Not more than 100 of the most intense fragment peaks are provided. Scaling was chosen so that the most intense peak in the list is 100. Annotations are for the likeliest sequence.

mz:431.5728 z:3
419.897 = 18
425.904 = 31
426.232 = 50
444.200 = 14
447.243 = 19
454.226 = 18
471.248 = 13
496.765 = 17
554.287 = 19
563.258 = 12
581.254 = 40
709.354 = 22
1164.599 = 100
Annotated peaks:
y3	444.200
y4	581.254
y5	709.354
y7^2	447.243
y9^2	554.287
y10	1164.599
b5	471.248
b5-NH3	454.226
Proposed sequence: KGDVAIKHC(+57.02)HK
Chance of being right: 0.99
Mods: carbamidomethylation on C9 | Calculated mass: 1291.6819 Da | Mass error: +11.3 ppm | Share of listed intensity explained: 66% | Backbone bonds with an ion: 7 of 10 | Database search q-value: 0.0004 | Order not shown by the fragments: D3-V4, C9-K11

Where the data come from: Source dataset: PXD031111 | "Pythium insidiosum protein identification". Sample: Pythium sp. PV So7. Sample conditions: strain: Pi-S; material: cell-free culture filtrate; medium: Sabouraud dextrose broth; time: 7 days; treatment: 37 °C (body temperature). Proteolytic enzyme: trypsin. Instrument of acquisition: Bruker Daltonics micrOTOF series.